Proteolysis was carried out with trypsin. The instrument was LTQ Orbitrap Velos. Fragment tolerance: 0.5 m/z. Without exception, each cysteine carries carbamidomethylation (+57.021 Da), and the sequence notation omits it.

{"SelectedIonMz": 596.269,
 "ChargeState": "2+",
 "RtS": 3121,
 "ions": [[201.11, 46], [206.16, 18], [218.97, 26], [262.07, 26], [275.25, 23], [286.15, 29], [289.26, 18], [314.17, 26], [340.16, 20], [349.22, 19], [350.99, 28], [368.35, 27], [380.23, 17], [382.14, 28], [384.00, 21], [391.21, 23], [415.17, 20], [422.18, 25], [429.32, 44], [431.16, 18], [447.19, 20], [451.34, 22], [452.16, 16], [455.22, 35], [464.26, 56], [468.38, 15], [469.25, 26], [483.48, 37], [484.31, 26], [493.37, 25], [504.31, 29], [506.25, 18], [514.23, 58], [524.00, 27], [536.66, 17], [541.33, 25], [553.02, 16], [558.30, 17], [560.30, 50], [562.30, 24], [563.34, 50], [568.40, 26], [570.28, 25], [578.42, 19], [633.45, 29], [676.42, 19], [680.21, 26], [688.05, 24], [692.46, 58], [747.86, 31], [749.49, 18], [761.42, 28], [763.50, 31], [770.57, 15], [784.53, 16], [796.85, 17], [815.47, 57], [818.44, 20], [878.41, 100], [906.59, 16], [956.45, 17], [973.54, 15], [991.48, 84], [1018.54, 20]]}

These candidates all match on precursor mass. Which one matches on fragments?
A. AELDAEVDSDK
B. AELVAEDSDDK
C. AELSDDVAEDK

A
Matched b and y ions per candidate: 13 for A, 9 for B and 8 for C.

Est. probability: 90%
Peak annotations: y(8) at 878.41 | y(9) at 991.48 | y(6) at 692.46 | y(4) at 464.26 | y(5) at 563.34 | b(2) at 201.11 | b(4) at 429.32 | y(7) at 763.50 | a(3) at 286.15 | b(3) at 314.17 | y(2) at 262.07 | y(4)-NH3 at 447.19 | y(3) at 349.22 | y(9)-H2O at 973.54